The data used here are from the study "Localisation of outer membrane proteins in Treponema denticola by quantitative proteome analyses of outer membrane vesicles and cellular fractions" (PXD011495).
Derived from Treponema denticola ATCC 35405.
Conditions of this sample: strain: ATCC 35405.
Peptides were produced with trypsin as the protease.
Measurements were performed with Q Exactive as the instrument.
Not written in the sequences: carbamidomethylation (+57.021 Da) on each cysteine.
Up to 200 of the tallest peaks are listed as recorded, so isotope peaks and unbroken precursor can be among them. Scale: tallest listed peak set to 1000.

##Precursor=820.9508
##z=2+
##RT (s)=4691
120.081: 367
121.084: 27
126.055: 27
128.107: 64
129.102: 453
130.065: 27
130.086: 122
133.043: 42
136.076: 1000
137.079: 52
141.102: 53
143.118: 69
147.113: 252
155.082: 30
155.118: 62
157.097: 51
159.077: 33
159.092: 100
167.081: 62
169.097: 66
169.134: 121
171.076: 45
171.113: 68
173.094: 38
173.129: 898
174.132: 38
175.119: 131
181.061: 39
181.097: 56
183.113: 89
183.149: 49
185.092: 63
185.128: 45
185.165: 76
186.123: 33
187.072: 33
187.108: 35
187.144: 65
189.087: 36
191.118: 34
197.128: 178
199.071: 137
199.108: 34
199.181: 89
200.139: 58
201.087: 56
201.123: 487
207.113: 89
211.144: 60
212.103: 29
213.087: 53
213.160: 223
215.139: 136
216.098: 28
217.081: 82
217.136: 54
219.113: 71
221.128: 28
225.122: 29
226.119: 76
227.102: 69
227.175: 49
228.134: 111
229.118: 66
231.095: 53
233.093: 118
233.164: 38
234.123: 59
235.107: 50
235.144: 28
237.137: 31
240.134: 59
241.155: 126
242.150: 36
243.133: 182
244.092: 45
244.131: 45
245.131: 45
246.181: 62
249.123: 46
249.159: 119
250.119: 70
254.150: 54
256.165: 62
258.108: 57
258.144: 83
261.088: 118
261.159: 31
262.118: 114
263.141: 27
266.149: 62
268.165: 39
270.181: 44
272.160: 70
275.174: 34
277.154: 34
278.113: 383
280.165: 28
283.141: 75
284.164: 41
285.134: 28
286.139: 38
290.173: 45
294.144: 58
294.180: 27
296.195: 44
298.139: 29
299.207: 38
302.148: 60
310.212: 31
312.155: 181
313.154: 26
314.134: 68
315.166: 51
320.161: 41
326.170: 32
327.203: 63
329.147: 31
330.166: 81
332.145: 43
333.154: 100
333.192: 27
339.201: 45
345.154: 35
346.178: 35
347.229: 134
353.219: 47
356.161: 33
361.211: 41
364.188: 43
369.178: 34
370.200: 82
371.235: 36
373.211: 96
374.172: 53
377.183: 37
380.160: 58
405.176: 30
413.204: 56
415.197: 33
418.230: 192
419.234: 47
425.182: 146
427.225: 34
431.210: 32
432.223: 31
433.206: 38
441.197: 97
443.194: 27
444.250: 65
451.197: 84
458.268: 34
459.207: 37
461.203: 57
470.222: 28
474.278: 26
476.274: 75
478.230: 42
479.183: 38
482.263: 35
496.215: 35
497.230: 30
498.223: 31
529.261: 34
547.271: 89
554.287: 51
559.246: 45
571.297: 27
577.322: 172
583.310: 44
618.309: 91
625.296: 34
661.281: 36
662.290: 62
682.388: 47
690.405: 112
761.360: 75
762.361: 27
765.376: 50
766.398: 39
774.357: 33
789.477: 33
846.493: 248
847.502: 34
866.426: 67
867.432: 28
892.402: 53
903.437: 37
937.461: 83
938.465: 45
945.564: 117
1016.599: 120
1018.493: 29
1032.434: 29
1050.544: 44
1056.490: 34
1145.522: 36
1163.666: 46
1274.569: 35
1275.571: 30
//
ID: TVYNFAVGVITETVK
Conf.: confident
Mods: none
Elemental formula: C76H121N17O23
Calculated monoisotopic mass: 1639.8821 Da
Mass error: +3.0 ppm
Matched intensity: 40%
Bond coverage: 13 of 14
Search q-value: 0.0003
Protein's organism: Treponema denticola
Precursor neutral mass: 1639.887 Da
Residues the ladder does not order: T1-V2
Identified fragments: 147.113 = y1, 246.181 = y2, 347.229 = y3, 476.274 = y4, 577.322 = y5, 690.405 = y6, 789.477 = y7, 846.493 = y8, 945.564 = y9, 1016.599 = y10, 1163.666 = y11, 201.123 = b2, 364.188 = b3, 478.230 = b4, 625.296 = b5, 129.102 = y1-H2O, 130.086 = y1-NH3, 183.113 = b2-H2O, 346.178 = b3-H2O, 461.203 = b4-NH3, 173.129 = a2, 228.134 = internal AVG, 256.165 = internal VGV, 270.181 = internal GVI, 312.155 = internal ETV-H2O, 314.134 = internal TET-H2O, 327.203 = internal AVGV, 330.166 = internal ETV, 332.145 = internal TET, 333.154 = internal NFA, 377.183 = internal VYN, 425.182 = internal YNF, 432.223 = internal NFAV, 496.215 = internal YNFA, 120.081 = F immonium, 136.076 = Y immonium, 121.084 = F immonium isotope, 137.079 = Y immonium isotope, 174.132 = a2 isotope, 847.502 = y8 isotope